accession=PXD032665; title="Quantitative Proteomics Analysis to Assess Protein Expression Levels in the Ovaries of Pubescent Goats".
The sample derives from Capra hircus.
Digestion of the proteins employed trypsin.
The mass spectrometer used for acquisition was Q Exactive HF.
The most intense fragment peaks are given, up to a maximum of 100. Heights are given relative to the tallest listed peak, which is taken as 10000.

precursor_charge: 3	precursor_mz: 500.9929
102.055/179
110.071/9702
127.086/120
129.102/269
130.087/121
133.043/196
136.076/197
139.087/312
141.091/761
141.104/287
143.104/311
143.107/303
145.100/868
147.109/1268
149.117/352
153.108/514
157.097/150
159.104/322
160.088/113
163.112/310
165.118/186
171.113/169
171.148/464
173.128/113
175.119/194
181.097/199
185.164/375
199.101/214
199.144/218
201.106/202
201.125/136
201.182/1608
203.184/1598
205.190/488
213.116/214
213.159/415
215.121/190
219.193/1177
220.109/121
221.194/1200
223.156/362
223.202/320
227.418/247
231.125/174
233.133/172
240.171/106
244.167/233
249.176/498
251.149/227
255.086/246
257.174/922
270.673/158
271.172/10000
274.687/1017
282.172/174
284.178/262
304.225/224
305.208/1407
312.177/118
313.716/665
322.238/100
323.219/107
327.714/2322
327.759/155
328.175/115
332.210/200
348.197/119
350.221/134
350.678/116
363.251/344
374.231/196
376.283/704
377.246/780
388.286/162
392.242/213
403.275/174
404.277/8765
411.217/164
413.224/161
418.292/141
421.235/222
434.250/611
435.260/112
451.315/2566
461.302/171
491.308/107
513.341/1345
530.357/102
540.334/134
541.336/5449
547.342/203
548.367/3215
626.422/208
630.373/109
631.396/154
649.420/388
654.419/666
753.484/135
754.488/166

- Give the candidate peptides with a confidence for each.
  {"(+304.21)-VHIVVTPK(+304.21)": 0.99}

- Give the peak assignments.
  {"110.07": "imm H", "171.15": "int(VV-CO)", "185.16": "int(IV-CO)", "199.14": "int(VV)", "213.16": "int(IV)", "251.15": "int(HI)", "271.17": "b2²⁺", "274.69": "y2²⁺", "305.21": "cleaved tag", "327.71": "b3²⁺", "376.28": "a1", "377.25": "b4²⁺", "404.28": "b1", "451.32": "y1", "513.34": "a2", "530.36": "y2-H2O", "541.34": "b2", "548.37": "y2", "626.42": "a3", "649.42": "y3", "654.42": "b3", "753.48": "b4"}

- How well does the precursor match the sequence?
  The theoretical m/z is 500.9956, which gives an error of -5.3 ppm.

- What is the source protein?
  Collagen type XII alpha 1 chain (COL12A1, A0A452F8J7), residues 2647 to 2654; the same sequence is also encoded elsewhere (other genes: 2).

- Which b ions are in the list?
  b1, b2, b3 and b4.

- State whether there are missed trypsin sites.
  None were missed.